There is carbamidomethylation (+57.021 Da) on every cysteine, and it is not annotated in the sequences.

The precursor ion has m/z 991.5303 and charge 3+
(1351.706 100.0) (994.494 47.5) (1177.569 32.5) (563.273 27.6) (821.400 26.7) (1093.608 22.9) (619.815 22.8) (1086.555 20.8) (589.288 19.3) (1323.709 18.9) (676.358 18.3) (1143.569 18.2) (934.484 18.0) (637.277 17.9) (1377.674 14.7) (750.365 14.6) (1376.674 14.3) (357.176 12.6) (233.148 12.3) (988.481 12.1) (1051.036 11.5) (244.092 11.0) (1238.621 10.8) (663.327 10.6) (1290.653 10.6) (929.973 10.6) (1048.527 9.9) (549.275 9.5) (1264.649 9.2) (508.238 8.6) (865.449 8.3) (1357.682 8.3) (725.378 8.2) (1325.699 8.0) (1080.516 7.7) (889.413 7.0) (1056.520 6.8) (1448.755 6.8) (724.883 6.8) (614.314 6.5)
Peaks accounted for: 233.148 is y2 +TL; 889.413 is b8; 988.481 is b9 +V; 563.273 is b10++ +H; 1238.621 is b11 +L; 619.815 is b11++; 1351.706 is b12 +L; 676.358 is b12++; 1448.755 is b13 +P; 724.883 is b13++; 865.449 is b16++ +PPS; 929.973 is b17++ +E; 994.494 is b18++ +E; 1051.036 is b19++ +L; 1086.555 is b20++ +A; 1264.649 is b23++ +LNE; 1323.709 is a12; 244.092 is int NE; 357.176 is int LNE; 508.238 is int PPPSE; 637.277 is int PPPSEE; 725.378 is b13++ isotope
Candidate peptides:
  SGNTFRPEVHLLPPPSEELALNELVTL: 0.99
Modifications: none
Precursor error: +1.2 ppm
Share of listed intensity explained: 61%
Precursor neutral mass: 2971.569 Da
Cleavage: one end was not made by the enzyme
Order not shown by the fragments: S1-E8, P14-S16, L21-E23, L24-V25, T26-L27

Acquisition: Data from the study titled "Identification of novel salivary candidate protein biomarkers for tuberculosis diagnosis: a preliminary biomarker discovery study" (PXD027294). The sample was prepared from Homo sapiens. Sample details: material: saliva. For digestion, trypsin was used. Spectra from Q Exactive, fragmentation method HCD.